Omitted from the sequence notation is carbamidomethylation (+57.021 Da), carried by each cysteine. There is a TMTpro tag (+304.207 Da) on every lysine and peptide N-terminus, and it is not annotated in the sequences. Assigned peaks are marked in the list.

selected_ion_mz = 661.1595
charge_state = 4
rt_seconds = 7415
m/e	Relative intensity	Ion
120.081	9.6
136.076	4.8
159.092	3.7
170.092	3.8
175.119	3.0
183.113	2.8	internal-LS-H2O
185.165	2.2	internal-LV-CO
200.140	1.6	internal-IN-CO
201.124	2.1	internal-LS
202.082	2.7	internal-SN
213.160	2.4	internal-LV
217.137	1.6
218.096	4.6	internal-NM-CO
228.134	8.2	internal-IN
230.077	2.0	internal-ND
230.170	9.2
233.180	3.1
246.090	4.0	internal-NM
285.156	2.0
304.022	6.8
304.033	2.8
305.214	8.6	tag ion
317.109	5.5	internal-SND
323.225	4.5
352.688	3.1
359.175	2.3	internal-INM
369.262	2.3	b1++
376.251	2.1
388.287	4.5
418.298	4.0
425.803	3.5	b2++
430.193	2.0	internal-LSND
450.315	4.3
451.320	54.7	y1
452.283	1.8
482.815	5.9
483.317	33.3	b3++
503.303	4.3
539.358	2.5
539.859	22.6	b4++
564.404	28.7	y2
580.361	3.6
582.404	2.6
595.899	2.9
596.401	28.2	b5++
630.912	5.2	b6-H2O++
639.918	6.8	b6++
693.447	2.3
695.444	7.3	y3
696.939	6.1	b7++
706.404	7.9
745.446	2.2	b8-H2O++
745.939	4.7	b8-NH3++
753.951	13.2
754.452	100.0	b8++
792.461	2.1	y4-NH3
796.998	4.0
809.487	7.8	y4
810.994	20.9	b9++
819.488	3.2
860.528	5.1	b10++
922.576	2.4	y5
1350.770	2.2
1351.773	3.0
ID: KLDILSNDLVINMLK [99%]
Molecular formula: C101[13C]21H212N22[15N]6O32S
Theoretical neutral mass: 2640.6070 Da
Error: +0.7 ppm
Matched intensity: 75%
Bond coverage: 14 of 14
Source protein: Fructose-1,6-bisphosphatase 1 (Fbp1, P19112)
Location: 73-87
Taxon: Rattus norvegicus
Measured neutral mass: 2640.609 Da
Order taken from the database: none

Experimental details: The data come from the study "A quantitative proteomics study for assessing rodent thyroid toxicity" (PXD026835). The sample under study is from Rattus norvegicus. The sample: strain: Wistar (RjHan:WI), male; material: liver; fraction: 1. The protease here was trypsin. Instrument: Q Exactive HF; fragmentation: HCD.